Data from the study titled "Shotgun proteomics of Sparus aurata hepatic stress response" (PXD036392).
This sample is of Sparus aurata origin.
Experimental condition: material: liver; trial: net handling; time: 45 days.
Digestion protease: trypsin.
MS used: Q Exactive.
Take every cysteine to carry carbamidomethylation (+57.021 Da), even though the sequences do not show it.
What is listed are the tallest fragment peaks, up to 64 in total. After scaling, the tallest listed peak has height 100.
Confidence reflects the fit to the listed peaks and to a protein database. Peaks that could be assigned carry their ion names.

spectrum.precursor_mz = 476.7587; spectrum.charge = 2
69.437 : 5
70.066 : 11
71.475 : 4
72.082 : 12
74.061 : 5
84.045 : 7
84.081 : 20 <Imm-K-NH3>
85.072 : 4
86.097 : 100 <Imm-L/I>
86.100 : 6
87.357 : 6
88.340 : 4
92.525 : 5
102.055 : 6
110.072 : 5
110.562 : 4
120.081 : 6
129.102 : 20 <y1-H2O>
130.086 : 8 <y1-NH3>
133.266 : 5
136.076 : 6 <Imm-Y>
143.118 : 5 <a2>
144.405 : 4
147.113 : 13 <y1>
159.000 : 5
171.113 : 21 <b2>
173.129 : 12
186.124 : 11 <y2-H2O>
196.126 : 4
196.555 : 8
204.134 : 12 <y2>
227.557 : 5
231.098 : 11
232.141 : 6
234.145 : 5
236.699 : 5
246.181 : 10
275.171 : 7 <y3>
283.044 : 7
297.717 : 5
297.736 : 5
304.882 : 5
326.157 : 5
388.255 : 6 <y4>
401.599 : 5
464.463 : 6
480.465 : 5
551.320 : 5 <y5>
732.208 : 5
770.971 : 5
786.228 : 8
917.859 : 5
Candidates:
1. LGSGSYLAGK (0.99)
Elemental formula: C42H69N11O14
Theoretical neutral mass: 951.5025 Da
Error: +0.3 ppm
Explained intensity: 50%
Bond coverage: 6 of 9
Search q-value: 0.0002
Protein's organism: Sparus aurata
Measured neutral mass: 951.503 Da
Residues the ladder does not order: L1-G2, S3-S5